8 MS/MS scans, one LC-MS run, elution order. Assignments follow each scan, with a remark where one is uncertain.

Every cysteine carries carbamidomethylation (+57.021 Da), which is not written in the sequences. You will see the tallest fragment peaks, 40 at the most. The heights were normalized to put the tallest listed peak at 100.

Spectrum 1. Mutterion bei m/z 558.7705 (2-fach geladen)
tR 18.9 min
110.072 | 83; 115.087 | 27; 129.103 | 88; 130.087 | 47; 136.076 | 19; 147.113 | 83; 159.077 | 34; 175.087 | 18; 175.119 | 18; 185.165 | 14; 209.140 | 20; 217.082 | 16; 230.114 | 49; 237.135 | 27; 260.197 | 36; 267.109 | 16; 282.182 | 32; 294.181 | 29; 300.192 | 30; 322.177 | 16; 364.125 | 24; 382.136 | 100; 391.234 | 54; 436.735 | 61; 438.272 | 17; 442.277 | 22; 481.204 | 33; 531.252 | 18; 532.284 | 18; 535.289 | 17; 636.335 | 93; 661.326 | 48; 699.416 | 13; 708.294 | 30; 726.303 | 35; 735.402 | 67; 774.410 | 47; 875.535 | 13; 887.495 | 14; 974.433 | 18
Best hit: unidentified

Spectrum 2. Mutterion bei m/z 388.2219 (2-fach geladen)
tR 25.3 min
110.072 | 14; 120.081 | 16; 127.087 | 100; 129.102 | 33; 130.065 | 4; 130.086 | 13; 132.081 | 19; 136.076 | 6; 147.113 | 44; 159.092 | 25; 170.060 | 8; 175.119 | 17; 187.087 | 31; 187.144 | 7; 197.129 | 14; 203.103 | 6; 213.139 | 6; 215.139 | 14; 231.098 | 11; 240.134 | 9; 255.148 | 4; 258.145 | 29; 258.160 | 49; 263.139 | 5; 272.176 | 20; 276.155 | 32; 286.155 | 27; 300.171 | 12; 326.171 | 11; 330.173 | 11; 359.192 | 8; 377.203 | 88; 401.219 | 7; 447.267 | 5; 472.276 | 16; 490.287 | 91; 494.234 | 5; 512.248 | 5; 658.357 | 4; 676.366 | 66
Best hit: KNGTVEK, probability 0.60
Ions assigned:
y1: 147.113
y1-H2O: 129.102
y2: 276.155
y2-H2O: 258.145
a3: 272.176
y1-NH3: 130.086
b3: 300.171
b4: 401.219

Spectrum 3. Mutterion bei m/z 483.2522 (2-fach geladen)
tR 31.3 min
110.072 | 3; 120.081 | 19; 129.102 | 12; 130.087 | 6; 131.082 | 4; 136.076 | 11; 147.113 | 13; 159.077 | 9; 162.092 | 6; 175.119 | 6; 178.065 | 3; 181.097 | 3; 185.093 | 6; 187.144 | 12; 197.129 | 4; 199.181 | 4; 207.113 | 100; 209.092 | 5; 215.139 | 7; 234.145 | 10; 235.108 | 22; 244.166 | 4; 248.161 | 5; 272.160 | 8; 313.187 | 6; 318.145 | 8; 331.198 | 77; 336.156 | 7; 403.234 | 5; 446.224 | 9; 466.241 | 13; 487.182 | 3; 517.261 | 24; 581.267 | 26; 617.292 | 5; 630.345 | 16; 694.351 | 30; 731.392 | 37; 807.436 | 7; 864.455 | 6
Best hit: TGIEFVDGK, probability 0.65
Ions assigned:
y6: 694.351
imm(F): 120.081
y1: 147.113
y1-H2O: 129.102
b2: 159.077
b3: 272.160
y7: 807.436
y1-NH3: 130.087
y8: 864.455
a2: 131.082
a3: 244.166

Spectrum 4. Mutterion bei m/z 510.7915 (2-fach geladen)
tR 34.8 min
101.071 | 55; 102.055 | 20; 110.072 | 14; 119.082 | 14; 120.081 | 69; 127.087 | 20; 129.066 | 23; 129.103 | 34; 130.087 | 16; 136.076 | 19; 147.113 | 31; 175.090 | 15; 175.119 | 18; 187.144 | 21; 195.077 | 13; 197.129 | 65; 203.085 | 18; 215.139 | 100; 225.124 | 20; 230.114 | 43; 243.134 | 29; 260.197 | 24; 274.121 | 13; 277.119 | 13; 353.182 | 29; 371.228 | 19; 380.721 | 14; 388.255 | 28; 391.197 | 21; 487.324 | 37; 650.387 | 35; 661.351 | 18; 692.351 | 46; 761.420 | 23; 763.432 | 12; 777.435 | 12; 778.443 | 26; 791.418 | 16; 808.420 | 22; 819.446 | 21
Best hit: unknown

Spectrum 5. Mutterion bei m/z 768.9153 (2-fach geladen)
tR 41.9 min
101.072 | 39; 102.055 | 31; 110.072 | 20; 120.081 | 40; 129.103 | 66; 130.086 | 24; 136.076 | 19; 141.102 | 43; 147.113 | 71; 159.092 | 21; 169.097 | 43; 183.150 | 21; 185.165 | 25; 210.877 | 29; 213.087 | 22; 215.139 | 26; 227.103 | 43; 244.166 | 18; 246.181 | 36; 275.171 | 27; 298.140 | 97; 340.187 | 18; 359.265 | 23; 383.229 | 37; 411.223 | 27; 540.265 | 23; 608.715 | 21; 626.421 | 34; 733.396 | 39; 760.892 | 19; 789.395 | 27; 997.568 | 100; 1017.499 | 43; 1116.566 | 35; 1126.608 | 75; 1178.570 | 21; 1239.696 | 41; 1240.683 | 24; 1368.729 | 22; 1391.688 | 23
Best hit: no peptide assigned

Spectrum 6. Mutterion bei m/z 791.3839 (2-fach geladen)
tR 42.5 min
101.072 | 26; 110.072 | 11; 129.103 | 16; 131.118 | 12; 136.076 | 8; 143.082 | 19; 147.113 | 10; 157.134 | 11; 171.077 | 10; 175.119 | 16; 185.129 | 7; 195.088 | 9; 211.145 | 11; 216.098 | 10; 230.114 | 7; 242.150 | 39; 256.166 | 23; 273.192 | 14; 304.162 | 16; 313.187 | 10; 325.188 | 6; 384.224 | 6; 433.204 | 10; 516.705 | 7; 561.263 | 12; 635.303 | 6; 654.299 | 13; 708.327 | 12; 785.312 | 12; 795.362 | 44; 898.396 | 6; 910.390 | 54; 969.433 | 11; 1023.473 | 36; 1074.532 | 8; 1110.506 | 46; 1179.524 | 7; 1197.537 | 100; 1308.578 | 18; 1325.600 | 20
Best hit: not identified

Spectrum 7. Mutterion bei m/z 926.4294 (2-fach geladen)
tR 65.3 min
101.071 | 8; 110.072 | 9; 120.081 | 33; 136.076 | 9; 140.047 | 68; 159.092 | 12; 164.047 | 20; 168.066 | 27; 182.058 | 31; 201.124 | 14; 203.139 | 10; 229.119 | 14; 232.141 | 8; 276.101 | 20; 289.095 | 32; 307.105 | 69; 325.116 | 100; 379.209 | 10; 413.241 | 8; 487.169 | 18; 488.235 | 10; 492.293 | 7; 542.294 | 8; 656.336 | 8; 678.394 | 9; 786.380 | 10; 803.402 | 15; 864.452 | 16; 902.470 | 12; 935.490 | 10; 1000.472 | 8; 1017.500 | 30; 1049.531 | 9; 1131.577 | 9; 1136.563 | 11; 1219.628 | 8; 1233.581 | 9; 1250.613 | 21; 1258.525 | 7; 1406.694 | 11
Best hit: no peptide assigned

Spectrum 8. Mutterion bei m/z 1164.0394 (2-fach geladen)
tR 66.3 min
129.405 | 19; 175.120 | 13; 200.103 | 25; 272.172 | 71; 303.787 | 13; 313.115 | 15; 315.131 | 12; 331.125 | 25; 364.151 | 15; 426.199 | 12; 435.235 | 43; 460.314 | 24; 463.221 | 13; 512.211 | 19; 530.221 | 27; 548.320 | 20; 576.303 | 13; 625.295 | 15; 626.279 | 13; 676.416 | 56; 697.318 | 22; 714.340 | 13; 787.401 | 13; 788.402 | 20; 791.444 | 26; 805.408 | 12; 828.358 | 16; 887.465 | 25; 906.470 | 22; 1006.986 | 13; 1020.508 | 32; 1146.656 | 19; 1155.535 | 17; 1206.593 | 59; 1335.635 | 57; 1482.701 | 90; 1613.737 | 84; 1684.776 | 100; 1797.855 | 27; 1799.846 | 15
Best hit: unknown

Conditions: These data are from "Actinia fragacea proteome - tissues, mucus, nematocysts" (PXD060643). The analysed material came from Actinia fragacea. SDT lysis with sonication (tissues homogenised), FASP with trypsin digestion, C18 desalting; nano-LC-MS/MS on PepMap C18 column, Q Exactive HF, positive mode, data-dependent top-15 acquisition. Recorded for this sample: extract: SDT buffer protein extract, trypsin digest. The sample was digested using trypsin. Instrument = Q Exactive HF; fragmentation = HCD.